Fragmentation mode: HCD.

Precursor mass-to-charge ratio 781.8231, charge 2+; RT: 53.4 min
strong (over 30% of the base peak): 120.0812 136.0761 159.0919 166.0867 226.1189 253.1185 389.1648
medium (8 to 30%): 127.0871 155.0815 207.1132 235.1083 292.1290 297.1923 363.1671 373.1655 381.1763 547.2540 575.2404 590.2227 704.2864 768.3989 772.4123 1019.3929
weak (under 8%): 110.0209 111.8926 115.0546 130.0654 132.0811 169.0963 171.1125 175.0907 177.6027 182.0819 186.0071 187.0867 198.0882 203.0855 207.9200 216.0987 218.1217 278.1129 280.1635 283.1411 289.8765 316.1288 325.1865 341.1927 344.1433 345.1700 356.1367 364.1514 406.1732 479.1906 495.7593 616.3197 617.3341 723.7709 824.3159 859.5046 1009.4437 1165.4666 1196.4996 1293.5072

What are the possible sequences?
MAWWESNNYQSF (very strong, 99%)

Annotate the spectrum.
  166.0867 y1
  253.1185 y2
  381.1763 y3
  203.0855 b2
  389.1648 b3
  575.2404 b4
  704.2864 b5
  1019.3929 b8
  235.1083 y2-H2O
  363.1671 y3-H2O
  364.1514 y3-NH3
  1293.5072 b10-NH3
  175.0907 a2
  198.0882 int QS-H2O
  216.0987 int QS
  278.1129 int NY
  292.1290 int YQ
  316.1288 int WE
  345.1700 int WW-CO
  373.1655 int WW
  406.1732 int NYQ
  479.1906 int SNNY
  120.0812 F immonium
  136.0761 Y immonium
  159.0919 W immonium

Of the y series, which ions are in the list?
y1, y2 and y3.

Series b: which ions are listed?
b2, b3, b4, b5 and b8.

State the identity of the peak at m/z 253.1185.
The peak at m/z 253.1185 is y2: the last 2 residues (SF), charge 1+.